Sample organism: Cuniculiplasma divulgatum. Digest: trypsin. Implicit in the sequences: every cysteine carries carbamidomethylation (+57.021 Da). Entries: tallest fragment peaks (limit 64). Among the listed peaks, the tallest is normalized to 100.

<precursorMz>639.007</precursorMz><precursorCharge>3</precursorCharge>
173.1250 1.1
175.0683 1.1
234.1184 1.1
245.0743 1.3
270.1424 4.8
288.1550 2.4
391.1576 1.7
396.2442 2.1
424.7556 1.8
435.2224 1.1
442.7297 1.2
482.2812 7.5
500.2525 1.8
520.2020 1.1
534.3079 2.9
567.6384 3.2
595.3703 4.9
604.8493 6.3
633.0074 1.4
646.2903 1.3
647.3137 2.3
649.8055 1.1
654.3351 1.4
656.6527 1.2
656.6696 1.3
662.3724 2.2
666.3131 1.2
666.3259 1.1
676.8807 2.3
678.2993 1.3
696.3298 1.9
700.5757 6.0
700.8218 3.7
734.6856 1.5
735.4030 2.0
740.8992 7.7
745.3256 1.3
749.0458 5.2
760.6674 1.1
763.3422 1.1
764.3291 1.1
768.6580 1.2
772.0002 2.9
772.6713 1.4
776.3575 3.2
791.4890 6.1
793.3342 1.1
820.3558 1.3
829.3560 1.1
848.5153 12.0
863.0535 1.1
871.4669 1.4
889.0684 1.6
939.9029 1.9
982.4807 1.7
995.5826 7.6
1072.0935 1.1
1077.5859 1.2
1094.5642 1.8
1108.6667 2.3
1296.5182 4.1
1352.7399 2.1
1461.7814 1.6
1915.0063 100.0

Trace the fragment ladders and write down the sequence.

The uncharged mass of the precursor at m/z 639.007 (3+) is 1913.999 Da.

Reading the y ions from the C-terminus, with water plus a proton (19.018) as the start:
y? 482.2812: +463.2634 = an open gap
y? 595.3703: +113.0891 = L/I
y? 791.4890: +196.1187 = possibly P + V (order not shown)
y? 848.5153: +57.0263 = G
y? 995.5826: +147.0673 = F
y? 1108.6667: +113.0841 = L/I
y? 1352.7399: +244.0732 = possibly D + E, or M(+15.99) + P (order not shown)
Last y ion to MH+: 562.27 = an open gap

b ladder (N-terminus first), start = proton (1.007):
b2 175.0683: +174.0610 = tentatively S + S
b3 288.1550: +113.0867 = L/I
b4 435.2224: +147.0674 = F
b6 678.2993: +243.0769 = possibly D + Q, or E + N (order not shown)

The complement of y 1352.7399 lies 128.05 from b 435.2224: Q
The complement of y 1352.7399 lies 115.03 from b 678.2993: D
The complement of y 1108.6667 lies 129.05 from b 678.2993: E

These singly charged ions give only part of the sequence: [gap 174.0610]LFQDELFG[gap 196.1187]L[gap 463.2634]. L is written for L/I.

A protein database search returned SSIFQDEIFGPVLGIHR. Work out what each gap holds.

The gap of 174.0610 is SS, calculated 174.064.
The gap of 196.1187 is PV, calculated 196.121.
The gap of 463.2634 is GIHR, calculated 463.266.
The peptide's calculated mass is 1914.000 Da.

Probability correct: 99%
Peak identities:
175.0683 b2
270.1424 b3-H2O
288.1550 b3
396.2442 y7++
424.7556 y8++
435.2224 b4
482.2812 y4
520.2020 internal FQDE
595.3703 y5
633.0074 precursor-H2O+++
676.8807 y12++
678.2993 b6
740.8992 y13++
791.4890 y7
848.5153 y8
995.5826 y9
1108.6667 y10
1352.7399 y12
1915.0063 precursor